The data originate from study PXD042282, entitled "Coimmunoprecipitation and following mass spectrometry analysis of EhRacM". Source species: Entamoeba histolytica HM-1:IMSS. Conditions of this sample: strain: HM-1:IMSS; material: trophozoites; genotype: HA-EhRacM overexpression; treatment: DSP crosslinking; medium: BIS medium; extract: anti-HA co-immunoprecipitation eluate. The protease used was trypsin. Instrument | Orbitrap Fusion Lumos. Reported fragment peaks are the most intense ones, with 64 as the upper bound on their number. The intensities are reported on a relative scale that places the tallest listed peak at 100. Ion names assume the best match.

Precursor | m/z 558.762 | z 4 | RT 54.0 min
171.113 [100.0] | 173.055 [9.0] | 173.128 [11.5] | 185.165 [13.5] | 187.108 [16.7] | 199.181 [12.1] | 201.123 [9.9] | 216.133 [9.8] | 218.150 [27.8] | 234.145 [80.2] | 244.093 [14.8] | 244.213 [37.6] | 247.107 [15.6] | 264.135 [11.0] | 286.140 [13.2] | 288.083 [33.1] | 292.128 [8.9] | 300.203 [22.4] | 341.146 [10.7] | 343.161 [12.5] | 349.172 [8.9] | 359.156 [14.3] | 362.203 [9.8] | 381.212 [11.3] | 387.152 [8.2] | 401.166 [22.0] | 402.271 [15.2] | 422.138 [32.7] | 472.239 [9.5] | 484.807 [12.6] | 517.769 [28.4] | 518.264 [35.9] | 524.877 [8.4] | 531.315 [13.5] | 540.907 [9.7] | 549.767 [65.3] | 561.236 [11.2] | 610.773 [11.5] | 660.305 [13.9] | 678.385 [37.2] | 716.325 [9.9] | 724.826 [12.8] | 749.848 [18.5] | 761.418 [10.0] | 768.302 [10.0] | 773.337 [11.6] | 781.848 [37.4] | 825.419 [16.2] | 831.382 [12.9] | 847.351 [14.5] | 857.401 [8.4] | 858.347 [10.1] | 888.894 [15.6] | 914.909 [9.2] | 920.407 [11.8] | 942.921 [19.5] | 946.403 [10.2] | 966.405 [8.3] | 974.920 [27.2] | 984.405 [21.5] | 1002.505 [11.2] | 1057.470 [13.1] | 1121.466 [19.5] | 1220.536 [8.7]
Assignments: 234.145 -> y2 +SK | 349.172 -> y3 +D | 847.351 -> y7 | 984.405 -> y8 +H | 1121.466 -> y9 +H | 561.236 -> y9++ | 1220.536 -> y10 +V | 610.773 -> y10++ | 660.305 -> y11++ +V | 724.826 -> y12++ +E | 781.848 -> y13++ +N | 831.382 -> y14++ +V | 888.894 -> y15++ +D | 946.403 -> y16++ +D | 974.920 -> y17++ +G | 171.113 -> b2 +AV | 216.133 -> y2-H2O | 920.407 -> y8-CH4SO | 966.405 -> y8-H2O | 1057.470 -> y9-CH4SO | 749.848 -> y13-CH4SO++ | 773.337 -> y13-NH3++ | 942.921 -> y17-CH4SO++ | 286.140 -> LGD internal | 288.083 -> GDD internal | 343.161 -> VNE internal | 387.152 -> GDDV internal | 401.166 -> LGDD internal
Leading candidate: AVLGDDVNEVVHHSM(+15.99)YTDSK (99%)
PTMs: oxidation on M15 | Calculated mass: 2231.0165 Da | Cleavages seen: 14 of 19 | Protein match: Filopodin, putative (EHI_080740, C4M9P2) | Position in protein: 796-815 | Organism: Entamoeba histolytica | Stretches of unproven order: A1-V2, S14-T17, S19-K20
Apparently also in the isolation window: QYM(+15.99)FEALAK [z=2] - 218.150 -> y2 | 292.128 -> b2 | 402.271 -> y4 | 531.315 -> y5 | 678.385 -> y6 | 825.419 -> y7